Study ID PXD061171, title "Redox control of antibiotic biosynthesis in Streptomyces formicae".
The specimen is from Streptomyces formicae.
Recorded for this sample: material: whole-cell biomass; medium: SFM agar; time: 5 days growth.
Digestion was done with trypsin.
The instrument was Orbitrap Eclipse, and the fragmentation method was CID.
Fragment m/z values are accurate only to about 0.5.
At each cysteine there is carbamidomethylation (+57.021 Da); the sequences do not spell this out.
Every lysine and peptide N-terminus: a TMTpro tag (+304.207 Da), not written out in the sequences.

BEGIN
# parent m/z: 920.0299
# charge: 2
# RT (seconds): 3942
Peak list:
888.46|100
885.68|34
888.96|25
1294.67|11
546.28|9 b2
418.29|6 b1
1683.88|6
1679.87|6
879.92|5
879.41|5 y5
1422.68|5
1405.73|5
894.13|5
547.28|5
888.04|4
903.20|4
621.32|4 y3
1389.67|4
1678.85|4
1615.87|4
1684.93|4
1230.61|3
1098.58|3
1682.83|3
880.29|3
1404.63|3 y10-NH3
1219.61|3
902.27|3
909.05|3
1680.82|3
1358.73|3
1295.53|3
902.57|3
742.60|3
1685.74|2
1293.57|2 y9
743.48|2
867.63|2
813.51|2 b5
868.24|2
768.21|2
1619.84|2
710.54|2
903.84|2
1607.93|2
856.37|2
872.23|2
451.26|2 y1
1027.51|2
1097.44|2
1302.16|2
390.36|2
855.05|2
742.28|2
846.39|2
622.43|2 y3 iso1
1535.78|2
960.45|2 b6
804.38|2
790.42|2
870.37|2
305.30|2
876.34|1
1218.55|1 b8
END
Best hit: IQPVAM(ox)EEGLK [likely, 80%]